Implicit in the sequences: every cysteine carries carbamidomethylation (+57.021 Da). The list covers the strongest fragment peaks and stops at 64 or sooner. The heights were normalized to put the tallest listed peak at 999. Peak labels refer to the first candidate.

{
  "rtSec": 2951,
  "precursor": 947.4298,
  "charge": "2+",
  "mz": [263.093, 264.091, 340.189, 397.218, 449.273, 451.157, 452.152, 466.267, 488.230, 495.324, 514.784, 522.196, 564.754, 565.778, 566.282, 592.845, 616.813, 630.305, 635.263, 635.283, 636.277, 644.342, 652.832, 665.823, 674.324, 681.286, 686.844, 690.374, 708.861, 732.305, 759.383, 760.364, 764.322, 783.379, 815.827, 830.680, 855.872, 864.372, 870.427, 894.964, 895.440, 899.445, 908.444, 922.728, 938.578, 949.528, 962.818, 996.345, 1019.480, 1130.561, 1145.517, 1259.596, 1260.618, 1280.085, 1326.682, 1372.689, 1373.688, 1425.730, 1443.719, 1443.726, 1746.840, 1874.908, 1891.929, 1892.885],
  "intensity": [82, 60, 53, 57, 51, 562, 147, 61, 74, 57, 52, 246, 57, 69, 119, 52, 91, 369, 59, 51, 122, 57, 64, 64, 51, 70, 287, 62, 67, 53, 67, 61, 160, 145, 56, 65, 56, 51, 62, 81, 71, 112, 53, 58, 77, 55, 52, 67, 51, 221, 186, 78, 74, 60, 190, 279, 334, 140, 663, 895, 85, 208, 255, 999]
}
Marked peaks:
y2 263.093
y4 451.157
y5 522.196
y6 635.263
y7 764.322
b4 397.218
b7 783.379
b10 1130.561
b10²⁺ 565.778
b11 1259.596
b11²⁺ 630.305
b12 1372.689
b12²⁺ 686.844
b13 1443.719
b16 1746.840
b13-H2O 1425.730
internal PIE 340.189
b12 13C 1373.688
Candidates:
1) GPIERDDYALELAMGDE	0.90
Formula: C80H124N20O31S; Calculated monoisotopic mass: 1892.8462 Da; Precursor mass error: -0.6 ppm; Explained intensity: 42%; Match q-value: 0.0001; Source protein: Ferredoxin C 2, chloroplastic (FDC2, Q9C7Y4); Protein positions: 165-181; Observed mass: 1892.845 Da; Residues whose order the peaks leave open: G1-E4, R5-D7, Y8-L10, M14-G15

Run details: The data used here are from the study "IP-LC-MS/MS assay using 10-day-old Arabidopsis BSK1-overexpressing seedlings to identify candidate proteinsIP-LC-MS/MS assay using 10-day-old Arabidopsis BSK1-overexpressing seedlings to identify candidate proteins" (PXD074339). The biological material was derived from Arabidopsis thaliana. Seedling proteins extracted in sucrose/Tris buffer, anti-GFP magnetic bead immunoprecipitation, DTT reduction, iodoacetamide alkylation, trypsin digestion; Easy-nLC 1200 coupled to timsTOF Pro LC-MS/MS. Experimental condition: material: seedlings; time: 10 days; extract: anti-GFP immunoprecipitation. Digest: trypsin. The peptide ions were fragmented by CID; the mass spectrometer was timsTOF Pro.